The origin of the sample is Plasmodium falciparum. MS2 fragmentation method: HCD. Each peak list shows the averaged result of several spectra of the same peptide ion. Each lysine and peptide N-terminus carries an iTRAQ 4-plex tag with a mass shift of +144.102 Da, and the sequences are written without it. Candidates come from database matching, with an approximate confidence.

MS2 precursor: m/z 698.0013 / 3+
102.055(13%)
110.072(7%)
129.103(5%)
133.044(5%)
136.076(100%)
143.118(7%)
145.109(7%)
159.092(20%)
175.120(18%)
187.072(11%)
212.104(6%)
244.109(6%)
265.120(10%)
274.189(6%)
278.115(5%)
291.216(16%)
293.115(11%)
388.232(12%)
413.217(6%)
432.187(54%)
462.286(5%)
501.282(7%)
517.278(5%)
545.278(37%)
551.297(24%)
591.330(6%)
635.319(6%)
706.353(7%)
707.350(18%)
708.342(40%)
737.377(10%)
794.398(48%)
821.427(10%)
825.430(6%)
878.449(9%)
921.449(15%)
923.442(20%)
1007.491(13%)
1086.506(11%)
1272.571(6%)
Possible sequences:
* NGDIYLGEYEGWYNVR (99%)
Modifications: only the fixed ones
Molecular formula: C93[13C]3H134N23[15N]O29
Calculated monoisotopic mass: 2090.9820 Da
Cleavages seen: 10 of 15
Residues whose order the peaks leave open: N1-Y5, G7-E8
Explained peaks: 102.055 (imm E) | 136.076 (imm Y) | 145.109 (intact tag) | 159.092 (imm W) | 175.120 (y1) | 187.072 (internal-GE) | 244.109 (internal-GW) | 265.120 (internal-EY-CO) | 274.189 (y2) | 278.115 (internal-YN) | 293.115 (internal-EY) | 388.232 (y3) | 551.297 (y4) | 707.350 (b5) | 737.377 (y5) | 794.398 (y6) | 923.442 (y7) | 1086.506 (y8) | 1272.571 (y10)